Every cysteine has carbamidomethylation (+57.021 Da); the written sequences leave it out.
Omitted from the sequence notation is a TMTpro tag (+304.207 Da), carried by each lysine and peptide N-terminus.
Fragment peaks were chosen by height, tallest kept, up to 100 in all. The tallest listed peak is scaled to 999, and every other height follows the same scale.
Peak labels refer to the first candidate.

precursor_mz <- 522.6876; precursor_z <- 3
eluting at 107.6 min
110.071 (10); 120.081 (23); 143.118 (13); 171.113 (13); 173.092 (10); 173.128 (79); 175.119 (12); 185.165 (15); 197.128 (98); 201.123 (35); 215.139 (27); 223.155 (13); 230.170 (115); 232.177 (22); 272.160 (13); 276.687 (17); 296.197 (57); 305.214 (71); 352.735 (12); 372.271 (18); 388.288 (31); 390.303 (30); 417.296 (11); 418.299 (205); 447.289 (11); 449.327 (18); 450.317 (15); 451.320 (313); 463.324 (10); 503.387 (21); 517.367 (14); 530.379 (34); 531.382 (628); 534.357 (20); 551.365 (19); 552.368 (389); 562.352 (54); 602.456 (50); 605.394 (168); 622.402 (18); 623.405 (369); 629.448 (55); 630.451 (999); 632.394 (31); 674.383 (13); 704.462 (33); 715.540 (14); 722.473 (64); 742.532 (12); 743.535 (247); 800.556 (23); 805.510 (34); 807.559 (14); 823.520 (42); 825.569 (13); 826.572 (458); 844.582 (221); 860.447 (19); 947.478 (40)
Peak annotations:
* 451.320 = y1 +K
* 552.368 = y2 +T
* 276.687 = y2^2
* 623.405 = y3 +A
* 722.473 = y4 +V
* 823.520 = y5 +T
* 418.299 = b1 +L
* 531.382 = b2 +L
* 630.451 = b3 +V
* 743.535 = b4 +I
* 844.582 = b5 +T
* 534.357 = y2-H2O
* 605.394 = y3-H2O
* 704.462 = y4-H2O
* 352.735 = y4-H2O^2
* 805.510 = y5-H2O
* 826.572 = b5-H2O
* 390.303 = a1
* 503.387 = a2
* 602.456 = a3
* 715.540 = a4
* 143.118 = int(VA-CO)
* 171.113 = int(VA)
* 173.092 = int(AT)
* 173.128 = int(TV-CO)
* 197.128 = int(IT-H2O)
* 201.123 = int(TV)
* 215.139 = int(IT)
* 272.160 = int(TVA)
* 305.214 = whole tag
Best candidate: LLVITVATK
Estimated confidence: 0.50
Alternatives: LLVLTVATK (0.50)

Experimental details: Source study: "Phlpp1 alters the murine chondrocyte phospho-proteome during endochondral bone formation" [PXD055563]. Species of origin: Mus musculus. Sample details: material: chondrocytes; extract: total protein (unenriched); fraction: 06. Enzyme: trypsin. The experiment used Orbitrap Fusion Lumos as its mass spectrometer.